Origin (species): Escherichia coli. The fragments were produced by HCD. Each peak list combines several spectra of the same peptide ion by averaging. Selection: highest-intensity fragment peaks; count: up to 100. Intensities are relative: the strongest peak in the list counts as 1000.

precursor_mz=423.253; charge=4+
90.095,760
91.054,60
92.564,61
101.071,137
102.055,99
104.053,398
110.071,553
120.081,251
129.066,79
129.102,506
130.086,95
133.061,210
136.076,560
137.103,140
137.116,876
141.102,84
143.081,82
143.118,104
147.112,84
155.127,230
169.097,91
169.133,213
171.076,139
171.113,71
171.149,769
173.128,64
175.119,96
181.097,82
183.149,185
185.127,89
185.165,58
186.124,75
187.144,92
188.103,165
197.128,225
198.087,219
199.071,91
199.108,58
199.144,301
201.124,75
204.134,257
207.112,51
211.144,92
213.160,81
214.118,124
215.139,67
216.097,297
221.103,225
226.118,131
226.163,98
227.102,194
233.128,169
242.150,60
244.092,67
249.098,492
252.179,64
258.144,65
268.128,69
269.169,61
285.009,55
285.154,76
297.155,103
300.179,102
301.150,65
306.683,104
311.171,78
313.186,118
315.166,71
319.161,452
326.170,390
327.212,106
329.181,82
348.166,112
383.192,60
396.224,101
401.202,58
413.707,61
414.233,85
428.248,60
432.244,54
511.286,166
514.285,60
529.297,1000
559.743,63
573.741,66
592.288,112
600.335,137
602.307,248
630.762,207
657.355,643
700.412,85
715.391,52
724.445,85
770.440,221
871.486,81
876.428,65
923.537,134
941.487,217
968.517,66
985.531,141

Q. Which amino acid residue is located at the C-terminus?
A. Lysine [K].

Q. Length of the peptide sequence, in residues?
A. 17 residues long.

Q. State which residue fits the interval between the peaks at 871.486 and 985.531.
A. Delta = 114.045; match: asparagine (N) (residue mass 114.043).

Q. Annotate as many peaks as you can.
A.
- y1 +K, 147.112
- y2 +G, 204.134
- y3 +D, 319.161
- y4 +I, 432.244
- y5 +P, 529.297
- y6 +A, 600.335
- y7 +G, 657.355
- y7(2+), 329.181
- y8 +L, 770.440
- y9 +T, 871.486
- y10 +N, 985.531
- b2 +GL, 171.113
- y1-H2O, 129.102
- y1-NH3, 130.086
- y2-H2O, 186.124
- y3-H2O, 301.150
- y4-H2O, 414.233
- y5-H2O, 511.286
- a2, 143.118
- int GAP, 226.118
- int LGA, 242.150
- int VNT-H2O, 297.155
- int VVN, 313.186
- int VNT, 315.166
- int PID, 326.170
- int PIDG, 383.192
- int VNTL, 428.248

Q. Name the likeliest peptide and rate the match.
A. GLLGR(+10)VVNTLGAPIDGK
Certainty: 99%

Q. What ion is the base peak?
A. You are looking at y5 at m/z 529.297, which corresponds to the last 5 residues (PIDGK), charge 1+.